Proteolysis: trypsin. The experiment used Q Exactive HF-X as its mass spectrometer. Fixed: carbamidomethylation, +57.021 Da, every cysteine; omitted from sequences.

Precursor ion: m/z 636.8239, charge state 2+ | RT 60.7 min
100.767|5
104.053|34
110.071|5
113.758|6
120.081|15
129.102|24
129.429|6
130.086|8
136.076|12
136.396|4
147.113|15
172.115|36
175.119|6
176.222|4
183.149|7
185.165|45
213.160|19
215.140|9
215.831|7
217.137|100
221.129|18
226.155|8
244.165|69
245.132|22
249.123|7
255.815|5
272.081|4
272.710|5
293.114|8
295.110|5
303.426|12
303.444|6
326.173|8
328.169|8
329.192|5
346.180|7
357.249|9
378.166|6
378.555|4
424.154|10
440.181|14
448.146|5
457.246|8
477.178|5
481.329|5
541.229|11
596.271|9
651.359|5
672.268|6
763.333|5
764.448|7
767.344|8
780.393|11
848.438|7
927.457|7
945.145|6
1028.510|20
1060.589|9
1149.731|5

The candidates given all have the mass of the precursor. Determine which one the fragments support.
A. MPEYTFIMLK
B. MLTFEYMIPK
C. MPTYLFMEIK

Option B. Match counts for b and y ions: 1 for A, 9 for B and 1 for C.

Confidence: confident, 99%
Interpreted peaks:
104.053,imm(M)
120.081,imm(F)
129.102,y1-18
130.086,y1-17
136.076,imm(Y)
147.113,y1
215.140,int. LT
217.137,a2
221.129,int. TF-28
226.155,y2-18
244.165,y2
245.132,b2
249.123,int. TF
293.114,int. EY
295.110,int. YM
328.169,b3-18
346.180,b3
357.249,y3
378.166,int. TFE
424.154,int. EYM
440.181,int. FEY
541.229,int. TFEY
651.359,y5
767.344,b6-18
780.393,y6
927.457,y7
1028.510,y8